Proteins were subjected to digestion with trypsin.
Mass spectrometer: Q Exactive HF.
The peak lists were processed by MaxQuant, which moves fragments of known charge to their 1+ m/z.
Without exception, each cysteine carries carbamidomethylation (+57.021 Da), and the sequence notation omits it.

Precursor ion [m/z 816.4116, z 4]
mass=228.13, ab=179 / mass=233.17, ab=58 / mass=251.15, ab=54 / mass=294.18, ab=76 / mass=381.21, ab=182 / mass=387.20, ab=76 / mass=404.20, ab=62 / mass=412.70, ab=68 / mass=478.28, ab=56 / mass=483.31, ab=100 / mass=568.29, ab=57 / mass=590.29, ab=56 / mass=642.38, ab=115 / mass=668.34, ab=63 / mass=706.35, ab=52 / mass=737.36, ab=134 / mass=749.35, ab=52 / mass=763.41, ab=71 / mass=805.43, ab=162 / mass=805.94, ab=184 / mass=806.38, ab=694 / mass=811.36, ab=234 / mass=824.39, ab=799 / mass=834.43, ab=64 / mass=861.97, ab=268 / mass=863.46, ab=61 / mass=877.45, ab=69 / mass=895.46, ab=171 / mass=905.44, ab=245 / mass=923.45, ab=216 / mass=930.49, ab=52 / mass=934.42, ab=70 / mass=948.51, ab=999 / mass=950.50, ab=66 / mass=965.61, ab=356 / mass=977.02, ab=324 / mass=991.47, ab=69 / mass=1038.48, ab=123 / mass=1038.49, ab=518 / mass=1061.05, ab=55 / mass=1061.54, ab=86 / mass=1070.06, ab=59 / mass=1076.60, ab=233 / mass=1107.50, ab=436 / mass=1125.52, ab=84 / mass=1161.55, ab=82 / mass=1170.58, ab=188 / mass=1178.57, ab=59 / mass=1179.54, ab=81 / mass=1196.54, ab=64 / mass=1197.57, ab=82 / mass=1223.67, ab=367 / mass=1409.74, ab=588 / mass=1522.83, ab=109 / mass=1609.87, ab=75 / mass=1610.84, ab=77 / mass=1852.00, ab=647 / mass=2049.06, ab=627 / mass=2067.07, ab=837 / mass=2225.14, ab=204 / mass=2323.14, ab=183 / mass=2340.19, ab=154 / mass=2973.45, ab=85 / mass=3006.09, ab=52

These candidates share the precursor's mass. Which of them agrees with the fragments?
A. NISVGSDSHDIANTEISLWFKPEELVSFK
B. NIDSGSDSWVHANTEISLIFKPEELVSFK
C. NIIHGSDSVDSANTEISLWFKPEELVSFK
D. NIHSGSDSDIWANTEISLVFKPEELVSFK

C fits best. Matches (b and y ions) = 16 for A, 6 for B, 25 for C and 7 for D.

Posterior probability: 99%
Explained peaks:
  948.51 y_8
  2067.07 y_17
  824.39 b_8
  806.38 b_8-H2O
  1852.00 y_15
  2049.06 y_17-H2O
  1409.74 y_11
  1107.50 b_11-H2O
  1223.67 y_10
  977.02 y_16++
  861.97 y_14++
  905.44 b_9-H2O
  1076.60 y_9
  923.45 b_9
  2225.14 y_19
  1170.58 y_20++
  805.94 y_13++ isotope
  2323.14 y_20-NH3
  381.21 y_3
  228.13 b_2
  895.46 a_9
  805.43 y_13++
  2340.19 y_20
  737.36 b_7
  1038.48 b_10
  1522.83 y_12
  1061.54 y_18-NH3++ isotope
  1125.52 b_11
  1197.57 b_22-H2O++
  1179.54 b_12-NH3
  294.18 y_2
  387.20 internal SLW
  1609.87 y_13
  412.70 b_8++
  834.43 y_7-NH3
  1196.54 b_12
  1178.57 b_12-H2O
  478.28 b_4
  1061.05 y_18-NH3++
  251.15 internal IH
  930.49 y_8-H2O